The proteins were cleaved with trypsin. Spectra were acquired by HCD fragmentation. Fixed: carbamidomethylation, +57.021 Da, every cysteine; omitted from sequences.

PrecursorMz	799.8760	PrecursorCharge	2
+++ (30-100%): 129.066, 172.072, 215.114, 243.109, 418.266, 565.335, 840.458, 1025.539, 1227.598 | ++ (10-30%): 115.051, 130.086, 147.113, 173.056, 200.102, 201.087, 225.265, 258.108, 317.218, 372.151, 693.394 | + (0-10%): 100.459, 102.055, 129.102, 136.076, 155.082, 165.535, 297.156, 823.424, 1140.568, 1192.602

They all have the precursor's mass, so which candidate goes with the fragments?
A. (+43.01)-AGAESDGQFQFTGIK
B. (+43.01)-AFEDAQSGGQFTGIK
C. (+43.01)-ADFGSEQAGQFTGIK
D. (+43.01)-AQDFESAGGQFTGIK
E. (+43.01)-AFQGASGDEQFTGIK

The answer is A.

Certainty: fairly high, 85%
Annotation: 147.113 is y1; 317.218 is y3; 418.266 is y4; 565.335 is y5; 693.394 is y6; 840.458 is y7; 1025.539 is y9; 1140.568 is y10; 1227.598 is y11; 115.051 is b1; 172.072 is b2; 243.109 is b3; 372.151 is b4; 129.102 is y1-H2O; 130.086 is y1-NH3; 215.114 is a3; 129.066 is internal-GA; 173.056 is internal-DG; 201.087 is internal-AE; 258.108 is internal-GAE; 102.055 is imm E